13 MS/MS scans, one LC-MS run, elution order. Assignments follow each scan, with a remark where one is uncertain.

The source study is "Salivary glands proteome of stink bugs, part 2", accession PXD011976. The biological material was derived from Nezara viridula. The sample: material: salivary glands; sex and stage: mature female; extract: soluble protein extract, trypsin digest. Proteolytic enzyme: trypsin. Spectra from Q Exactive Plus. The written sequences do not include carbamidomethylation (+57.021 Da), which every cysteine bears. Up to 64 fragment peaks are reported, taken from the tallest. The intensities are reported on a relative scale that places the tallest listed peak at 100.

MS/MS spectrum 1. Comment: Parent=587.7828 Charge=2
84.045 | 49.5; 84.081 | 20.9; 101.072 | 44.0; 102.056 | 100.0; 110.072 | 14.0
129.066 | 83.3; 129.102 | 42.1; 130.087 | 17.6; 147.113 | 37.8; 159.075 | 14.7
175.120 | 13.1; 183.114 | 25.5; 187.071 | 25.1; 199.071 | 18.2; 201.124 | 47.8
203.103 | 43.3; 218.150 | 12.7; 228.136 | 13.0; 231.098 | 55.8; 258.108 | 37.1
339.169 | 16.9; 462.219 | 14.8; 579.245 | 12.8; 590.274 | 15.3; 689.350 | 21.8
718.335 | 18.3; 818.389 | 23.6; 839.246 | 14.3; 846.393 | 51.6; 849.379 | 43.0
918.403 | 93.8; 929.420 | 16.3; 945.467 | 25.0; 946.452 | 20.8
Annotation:
- 147.113: y1
- 462.219: y4
- 590.274: y5
- 689.350: y6
- 818.389: y7
- 946.452: y8
- 129.102: y1-H2O
- 130.087: y1-NH3
- 929.420: y8-NH3
- 339.169: b3-H2O
- 102.056: a1
- 201.124: a2
- 84.045: immonium E-H2O
- 84.081: immonium K-NH3
- 101.072: immonium Q
Match: EVQEVQEEGK
Match confidence: 0.98

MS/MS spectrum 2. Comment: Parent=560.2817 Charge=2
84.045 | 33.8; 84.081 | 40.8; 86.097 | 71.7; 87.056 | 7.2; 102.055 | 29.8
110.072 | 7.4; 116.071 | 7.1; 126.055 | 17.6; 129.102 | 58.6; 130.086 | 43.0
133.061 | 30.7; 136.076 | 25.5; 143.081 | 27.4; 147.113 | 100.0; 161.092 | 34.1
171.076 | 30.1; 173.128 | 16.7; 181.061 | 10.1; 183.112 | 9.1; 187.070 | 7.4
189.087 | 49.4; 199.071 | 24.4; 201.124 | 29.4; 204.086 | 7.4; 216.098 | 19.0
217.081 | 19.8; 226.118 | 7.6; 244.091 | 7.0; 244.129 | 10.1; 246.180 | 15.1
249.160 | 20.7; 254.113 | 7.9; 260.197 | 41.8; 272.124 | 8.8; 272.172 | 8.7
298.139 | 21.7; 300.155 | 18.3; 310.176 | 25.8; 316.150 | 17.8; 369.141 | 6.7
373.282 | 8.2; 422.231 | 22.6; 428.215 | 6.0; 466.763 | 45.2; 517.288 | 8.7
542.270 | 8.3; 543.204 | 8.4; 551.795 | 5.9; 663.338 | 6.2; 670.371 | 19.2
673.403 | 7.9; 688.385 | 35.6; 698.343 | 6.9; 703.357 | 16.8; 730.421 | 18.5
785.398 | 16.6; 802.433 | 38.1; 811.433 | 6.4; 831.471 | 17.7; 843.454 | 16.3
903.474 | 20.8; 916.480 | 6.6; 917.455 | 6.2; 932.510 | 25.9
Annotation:
- 147.113: y1
- 260.197: y2
- 373.282: y3
- 688.385: y6
- 802.433: y7
- 903.474: y8
- 217.081: b2
- 129.102: y1-H2O
- 130.086: y1-NH3
- 670.371: y6-H2O
- 785.398: y7-NH3
- 199.071: b2-H2O
- 543.204: b5-H2O
- 102.055: a1
- 189.087: a2
- 300.155: int. GEI
- 84.045: immonium E-H2O
- 84.081: immonium K-NH3
- 86.097: immonium L/I
- 87.056: immonium N
Match: ESTNEGEIIK
Match confidence: 0.90
Apparently also in the isolation window: STTTGHLIYK [z=2] - y2 310.176, y5 673.403, b7 698.343, y6 730.421, b8 811.433, y7 831.471

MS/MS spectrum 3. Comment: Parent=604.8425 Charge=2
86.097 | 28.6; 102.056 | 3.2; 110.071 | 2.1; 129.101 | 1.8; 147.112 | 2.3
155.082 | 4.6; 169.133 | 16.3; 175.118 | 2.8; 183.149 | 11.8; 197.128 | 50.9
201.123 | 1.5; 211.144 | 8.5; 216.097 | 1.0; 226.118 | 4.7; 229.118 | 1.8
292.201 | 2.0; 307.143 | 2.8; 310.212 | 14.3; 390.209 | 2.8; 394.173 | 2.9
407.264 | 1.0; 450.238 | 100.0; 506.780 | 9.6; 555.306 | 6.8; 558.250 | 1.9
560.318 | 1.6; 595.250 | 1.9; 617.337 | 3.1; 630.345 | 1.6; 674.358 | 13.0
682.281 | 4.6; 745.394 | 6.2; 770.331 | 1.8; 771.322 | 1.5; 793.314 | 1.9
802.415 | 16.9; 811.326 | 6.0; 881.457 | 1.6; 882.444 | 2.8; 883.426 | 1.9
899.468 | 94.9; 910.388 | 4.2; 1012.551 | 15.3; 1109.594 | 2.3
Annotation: -
Match: no peptide assigned
Several fragments fit a peptide of similar m/z: TNENVETIVESSNSCK [z=3] - y1 147.112, b2 216.097, y2 307.143, y3 394.173, b5 558.250, y5 595.250, y6 682.281, y7 811.326, y8 910.388

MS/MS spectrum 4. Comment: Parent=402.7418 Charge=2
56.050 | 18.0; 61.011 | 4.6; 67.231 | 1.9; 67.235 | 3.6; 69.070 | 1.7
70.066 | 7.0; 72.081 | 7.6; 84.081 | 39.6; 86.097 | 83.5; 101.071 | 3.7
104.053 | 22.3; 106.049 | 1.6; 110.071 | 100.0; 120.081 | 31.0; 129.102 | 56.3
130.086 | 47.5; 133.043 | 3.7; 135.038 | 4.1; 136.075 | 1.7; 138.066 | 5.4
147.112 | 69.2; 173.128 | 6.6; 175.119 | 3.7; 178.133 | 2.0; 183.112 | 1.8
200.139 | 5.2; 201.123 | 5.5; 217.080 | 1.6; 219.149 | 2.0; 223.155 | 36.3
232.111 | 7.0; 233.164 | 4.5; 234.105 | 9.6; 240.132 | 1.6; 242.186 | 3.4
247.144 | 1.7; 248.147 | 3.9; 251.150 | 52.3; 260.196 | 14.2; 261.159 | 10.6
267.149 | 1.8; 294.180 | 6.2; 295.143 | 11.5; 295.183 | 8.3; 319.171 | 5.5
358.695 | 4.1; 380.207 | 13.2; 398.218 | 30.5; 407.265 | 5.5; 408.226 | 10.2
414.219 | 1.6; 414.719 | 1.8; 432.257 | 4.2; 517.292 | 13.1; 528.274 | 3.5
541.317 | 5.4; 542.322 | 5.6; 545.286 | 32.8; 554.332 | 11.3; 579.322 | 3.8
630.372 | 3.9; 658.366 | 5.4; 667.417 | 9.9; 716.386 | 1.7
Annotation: -
Match: no confident match

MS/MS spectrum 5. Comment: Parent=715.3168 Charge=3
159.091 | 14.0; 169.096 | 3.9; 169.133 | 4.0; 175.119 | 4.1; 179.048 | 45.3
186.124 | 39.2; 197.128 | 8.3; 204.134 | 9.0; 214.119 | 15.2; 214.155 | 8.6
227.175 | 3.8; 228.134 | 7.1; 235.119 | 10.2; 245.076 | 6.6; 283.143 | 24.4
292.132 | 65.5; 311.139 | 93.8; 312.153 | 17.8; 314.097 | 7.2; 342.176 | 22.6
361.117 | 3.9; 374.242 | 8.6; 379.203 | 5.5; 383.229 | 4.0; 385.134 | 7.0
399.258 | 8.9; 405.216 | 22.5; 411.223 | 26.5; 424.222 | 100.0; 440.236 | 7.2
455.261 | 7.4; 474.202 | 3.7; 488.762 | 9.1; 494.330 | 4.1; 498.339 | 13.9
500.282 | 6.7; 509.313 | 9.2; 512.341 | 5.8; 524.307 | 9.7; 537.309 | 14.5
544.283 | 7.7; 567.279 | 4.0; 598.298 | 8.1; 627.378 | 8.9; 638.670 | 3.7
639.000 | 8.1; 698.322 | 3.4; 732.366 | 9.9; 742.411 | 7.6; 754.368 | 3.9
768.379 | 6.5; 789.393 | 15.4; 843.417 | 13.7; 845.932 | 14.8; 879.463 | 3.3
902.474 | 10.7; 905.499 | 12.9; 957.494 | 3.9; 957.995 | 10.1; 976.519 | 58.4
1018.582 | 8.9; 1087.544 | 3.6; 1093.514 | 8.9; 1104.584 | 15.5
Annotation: -
Match: unidentified
Several fragments fit a peptide of similar m/z: NVQLLNDMIQPHDEPILR [z=3] - y1 175.119, b2 214.119, b3 342.176, b4 455.261, y4 498.339, y5 627.378, y6 742.411, y7 879.463, y8 976.519, y9 1104.584

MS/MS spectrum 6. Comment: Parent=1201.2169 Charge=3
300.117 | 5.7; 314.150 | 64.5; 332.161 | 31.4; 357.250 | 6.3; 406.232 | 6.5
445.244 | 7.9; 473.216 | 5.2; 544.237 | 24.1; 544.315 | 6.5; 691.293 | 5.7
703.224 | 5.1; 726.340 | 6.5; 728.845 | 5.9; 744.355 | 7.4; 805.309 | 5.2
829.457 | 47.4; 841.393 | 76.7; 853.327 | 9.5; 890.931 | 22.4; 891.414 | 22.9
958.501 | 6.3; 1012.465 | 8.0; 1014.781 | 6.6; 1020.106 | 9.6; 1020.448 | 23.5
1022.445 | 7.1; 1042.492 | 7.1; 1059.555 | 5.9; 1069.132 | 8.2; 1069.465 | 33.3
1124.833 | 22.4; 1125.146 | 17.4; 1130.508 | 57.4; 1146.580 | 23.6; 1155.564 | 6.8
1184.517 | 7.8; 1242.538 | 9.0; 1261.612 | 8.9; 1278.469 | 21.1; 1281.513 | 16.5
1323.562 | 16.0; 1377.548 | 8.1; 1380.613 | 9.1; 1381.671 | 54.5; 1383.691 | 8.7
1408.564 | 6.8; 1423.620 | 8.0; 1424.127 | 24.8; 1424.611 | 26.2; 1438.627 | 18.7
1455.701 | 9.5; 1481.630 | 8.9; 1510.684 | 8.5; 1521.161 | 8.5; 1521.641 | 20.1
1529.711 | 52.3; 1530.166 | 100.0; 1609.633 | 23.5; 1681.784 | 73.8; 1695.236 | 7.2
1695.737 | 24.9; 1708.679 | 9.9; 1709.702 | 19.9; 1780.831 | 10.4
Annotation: -
Match: no peptide assigned

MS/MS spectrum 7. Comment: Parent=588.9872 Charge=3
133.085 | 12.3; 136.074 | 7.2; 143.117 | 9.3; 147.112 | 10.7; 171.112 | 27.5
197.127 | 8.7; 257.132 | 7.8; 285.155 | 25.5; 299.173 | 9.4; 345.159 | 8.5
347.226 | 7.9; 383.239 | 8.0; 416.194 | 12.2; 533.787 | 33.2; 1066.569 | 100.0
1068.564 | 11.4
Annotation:
- 147.112: y1
- 383.239: y3
- 1066.569: y9
- 533.787: y9(2+)
- 171.112: b2
- 143.117: a2
- 285.155: int. VNA
- 299.173: int. NAI
- 345.159: int. MVN
- 416.194: int. AMVN
Match: VAMVNAIPMNLLDHVK
Match confidence: 0.90

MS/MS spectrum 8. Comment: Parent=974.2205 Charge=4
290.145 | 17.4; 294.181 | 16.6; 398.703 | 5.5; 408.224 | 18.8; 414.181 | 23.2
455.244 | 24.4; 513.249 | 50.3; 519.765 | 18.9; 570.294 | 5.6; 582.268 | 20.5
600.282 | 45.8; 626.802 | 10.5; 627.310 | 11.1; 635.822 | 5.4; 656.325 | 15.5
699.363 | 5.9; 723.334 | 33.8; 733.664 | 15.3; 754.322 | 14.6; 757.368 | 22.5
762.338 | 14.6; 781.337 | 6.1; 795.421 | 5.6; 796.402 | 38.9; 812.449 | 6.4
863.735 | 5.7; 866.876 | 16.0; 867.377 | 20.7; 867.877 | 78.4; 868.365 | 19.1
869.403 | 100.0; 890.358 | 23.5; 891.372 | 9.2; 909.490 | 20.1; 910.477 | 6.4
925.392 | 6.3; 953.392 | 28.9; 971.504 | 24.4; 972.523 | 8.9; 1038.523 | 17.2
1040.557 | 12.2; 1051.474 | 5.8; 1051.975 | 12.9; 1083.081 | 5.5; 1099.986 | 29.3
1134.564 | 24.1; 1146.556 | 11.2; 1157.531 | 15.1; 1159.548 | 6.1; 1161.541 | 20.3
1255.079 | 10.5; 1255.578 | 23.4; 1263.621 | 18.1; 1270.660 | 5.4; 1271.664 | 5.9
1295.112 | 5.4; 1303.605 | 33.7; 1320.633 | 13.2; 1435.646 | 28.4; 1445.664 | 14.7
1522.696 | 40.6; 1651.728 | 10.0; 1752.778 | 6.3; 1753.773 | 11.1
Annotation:
- 290.145: y2
- 890.358: y7
- 1146.556: y9
- 1445.664: y12
- 723.334: y12(2+)
- 1051.474: y18(2+)
- 1099.986: y19(2+)
- 733.664: y19(3+)
- 1255.079: y22(2+)
- 1303.605: y23(2+)
- 869.403: y23(3+)
- 699.363: b7
- 812.449: b8
- 1040.557: b10
- 795.421: b8-NH3
- 1270.660: b12-H2O
- 1271.664: b12-NH3
- 294.181: int. PPV
- 408.224: int. PPVN
- 1051.975: y18(2+) isotope
- 1255.578: y22(2+) isotope
Match: LVNDGSLLIDFTPPVNPPSEIDDPSDKKPSDWDDR
Match confidence: 0.90

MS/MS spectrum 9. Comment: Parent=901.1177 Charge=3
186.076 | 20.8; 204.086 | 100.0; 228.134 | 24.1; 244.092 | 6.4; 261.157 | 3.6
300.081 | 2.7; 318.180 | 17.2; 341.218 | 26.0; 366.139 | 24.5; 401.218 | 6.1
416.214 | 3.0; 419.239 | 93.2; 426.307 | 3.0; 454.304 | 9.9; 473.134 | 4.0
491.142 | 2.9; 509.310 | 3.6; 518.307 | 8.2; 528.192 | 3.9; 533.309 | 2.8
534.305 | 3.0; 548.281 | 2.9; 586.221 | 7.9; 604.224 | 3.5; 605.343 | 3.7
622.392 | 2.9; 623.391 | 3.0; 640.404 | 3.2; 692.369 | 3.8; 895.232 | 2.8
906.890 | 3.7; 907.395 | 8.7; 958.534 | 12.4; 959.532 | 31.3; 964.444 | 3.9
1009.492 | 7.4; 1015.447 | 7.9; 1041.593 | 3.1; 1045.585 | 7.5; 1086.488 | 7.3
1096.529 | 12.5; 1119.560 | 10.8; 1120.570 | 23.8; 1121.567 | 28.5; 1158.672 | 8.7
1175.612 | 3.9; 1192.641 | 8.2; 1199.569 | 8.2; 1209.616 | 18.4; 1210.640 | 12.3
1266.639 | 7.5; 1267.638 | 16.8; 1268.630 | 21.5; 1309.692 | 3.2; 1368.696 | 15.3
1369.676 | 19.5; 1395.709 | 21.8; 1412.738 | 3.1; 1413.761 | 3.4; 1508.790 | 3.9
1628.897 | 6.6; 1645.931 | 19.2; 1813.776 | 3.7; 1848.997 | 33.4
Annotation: -
Match: none found

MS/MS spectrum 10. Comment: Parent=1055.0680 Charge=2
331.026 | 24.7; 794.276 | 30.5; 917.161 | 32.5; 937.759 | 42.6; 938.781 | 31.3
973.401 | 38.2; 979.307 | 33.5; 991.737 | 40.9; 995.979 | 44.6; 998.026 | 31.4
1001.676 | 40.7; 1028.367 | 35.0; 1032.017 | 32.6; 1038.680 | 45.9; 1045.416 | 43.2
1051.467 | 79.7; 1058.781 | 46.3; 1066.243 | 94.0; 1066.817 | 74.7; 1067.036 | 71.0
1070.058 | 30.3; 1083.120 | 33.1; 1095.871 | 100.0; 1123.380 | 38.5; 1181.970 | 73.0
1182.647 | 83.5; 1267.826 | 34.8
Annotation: -
Match: no confident match

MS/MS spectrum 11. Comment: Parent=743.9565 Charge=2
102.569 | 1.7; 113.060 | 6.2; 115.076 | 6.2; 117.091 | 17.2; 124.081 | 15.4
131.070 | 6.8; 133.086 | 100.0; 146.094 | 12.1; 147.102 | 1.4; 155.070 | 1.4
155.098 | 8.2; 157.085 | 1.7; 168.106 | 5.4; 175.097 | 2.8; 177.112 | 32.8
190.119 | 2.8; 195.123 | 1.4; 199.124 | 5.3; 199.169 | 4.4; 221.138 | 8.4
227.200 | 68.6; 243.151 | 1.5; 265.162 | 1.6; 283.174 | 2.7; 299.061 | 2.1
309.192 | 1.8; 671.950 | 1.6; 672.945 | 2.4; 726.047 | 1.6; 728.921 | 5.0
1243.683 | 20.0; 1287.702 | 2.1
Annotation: -
Match: none found

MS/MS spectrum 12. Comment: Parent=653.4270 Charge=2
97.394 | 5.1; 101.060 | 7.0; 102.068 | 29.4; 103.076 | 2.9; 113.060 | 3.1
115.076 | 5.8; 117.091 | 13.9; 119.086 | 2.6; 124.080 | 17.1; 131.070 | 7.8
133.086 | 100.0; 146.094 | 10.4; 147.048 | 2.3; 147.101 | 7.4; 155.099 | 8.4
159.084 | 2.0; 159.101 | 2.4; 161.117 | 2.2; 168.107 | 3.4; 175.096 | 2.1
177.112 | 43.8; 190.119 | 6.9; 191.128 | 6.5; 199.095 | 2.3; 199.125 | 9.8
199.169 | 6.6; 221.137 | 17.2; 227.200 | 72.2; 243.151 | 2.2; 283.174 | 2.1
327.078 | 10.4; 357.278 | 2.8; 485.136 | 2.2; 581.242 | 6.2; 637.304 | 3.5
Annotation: -
Match: none found

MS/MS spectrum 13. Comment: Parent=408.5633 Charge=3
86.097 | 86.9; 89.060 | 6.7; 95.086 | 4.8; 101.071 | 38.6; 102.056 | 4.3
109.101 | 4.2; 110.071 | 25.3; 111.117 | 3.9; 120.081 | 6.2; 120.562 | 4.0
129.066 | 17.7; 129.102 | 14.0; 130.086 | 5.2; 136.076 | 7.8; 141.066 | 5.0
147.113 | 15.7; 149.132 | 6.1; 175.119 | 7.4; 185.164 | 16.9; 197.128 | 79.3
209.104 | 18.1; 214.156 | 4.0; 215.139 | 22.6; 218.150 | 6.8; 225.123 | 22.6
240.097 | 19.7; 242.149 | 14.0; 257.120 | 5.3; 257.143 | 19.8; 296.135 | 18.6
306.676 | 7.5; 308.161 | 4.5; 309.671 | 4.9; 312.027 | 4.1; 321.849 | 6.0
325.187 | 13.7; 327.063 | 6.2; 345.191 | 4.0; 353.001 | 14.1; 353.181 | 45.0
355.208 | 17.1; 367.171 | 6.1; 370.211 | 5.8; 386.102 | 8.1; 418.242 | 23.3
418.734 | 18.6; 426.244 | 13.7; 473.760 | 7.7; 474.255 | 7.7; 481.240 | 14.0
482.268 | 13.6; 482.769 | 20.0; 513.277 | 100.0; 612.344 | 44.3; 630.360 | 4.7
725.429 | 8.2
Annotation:
- 147.113: y1
- 218.150: y2
- 257.120: b2
- 370.211: b3
- 129.102: y1-H2O
- 130.086: y1-NH3
- 418.734: y7-H2O(2+)
- 240.097: b2-NH3
- 353.181: b3-NH3
- 101.071: a1
- 612.344: prec(2+)
- 86.097: immonium L/I
- 102.056: immonium E
- 110.071: immonium H
Match: QQLKEIHEAK
Match confidence: 0.25